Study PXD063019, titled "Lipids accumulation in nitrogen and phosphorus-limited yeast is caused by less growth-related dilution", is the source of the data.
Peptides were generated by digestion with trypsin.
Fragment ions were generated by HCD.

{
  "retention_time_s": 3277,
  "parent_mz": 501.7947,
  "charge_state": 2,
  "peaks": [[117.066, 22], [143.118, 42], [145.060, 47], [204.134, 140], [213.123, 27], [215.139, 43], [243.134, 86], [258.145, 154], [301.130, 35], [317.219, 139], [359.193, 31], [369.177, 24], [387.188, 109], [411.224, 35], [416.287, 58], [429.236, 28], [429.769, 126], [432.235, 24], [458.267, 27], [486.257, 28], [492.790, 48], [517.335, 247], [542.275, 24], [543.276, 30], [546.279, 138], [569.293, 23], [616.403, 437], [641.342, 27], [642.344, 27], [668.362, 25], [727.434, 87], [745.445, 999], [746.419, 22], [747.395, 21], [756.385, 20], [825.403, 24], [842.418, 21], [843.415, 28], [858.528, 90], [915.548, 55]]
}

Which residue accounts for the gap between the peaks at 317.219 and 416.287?
Difference 99.068, in line with valine (V) (residue mass 99.068).

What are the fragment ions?
117.066 is a2, 145.060 is b2, 204.134 is y2, 215.139 is int. IE-CO, 243.134 is int. IE, 258.145 is b3, 317.219 is y3, 359.193 is a4, 369.177 is b4-H2O, 387.188 is b4, 416.287 is y4, 429.236 is int. EVTV, 429.769 is y8(2+), 486.257 is b5, 492.790 is p-H2O(2+), 517.335 is y5, 569.293 is b6-H2O, 616.403 is y6, 668.362 is b7-H2O, 727.434 is y7-H2O, 745.445 is y7, 858.528 is y8, 915.548 is y9

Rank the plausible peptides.
SGIEVTVLGK
Match probability: 99%
Apparently also in the isolation window: YHLGAVNSINWAR, charge 3, m/z 500.93; its peaks: 301.130 is b2, 432.235 is y3, 542.275 is b5, 546.279 is y4, 641.342 is b6, 842.418 is b8